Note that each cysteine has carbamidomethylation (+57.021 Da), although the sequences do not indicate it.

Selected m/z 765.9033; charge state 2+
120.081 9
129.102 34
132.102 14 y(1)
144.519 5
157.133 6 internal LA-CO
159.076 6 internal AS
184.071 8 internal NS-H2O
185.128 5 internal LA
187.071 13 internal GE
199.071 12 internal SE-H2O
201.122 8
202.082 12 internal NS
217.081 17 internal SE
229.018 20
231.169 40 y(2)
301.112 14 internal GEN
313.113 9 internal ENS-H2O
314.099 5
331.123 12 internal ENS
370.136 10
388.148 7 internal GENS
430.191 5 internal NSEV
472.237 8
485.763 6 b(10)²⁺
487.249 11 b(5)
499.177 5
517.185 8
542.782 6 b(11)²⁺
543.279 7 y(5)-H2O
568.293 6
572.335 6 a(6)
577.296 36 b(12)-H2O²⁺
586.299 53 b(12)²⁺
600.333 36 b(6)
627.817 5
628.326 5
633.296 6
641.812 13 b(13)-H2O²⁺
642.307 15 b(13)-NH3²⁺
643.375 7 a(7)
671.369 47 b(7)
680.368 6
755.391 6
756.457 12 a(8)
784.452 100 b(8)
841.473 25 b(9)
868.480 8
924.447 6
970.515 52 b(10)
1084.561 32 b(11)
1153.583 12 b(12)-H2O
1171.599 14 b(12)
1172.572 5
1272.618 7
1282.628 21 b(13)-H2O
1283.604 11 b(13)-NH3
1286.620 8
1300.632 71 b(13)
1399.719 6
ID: KASAELALGENSEVL
Chance of being right: 0.99
Also possible: -
Molecular formula: C65H111N17O25
Backbone bonds with an ion: 10 of 14
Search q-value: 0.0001
Organism: Homo sapiens
Measured neutral mass: 1529.792 Da
Order taken from the database: K1-E5

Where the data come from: The analysed material came from Homo sapiens. Sample conditions: material: frontal cortex; clinical group: Alzheimer's disease. Proteolysis was carried out with Lys-N. Which instrument and fragmentation? Orbitrap Eclipse and HCD.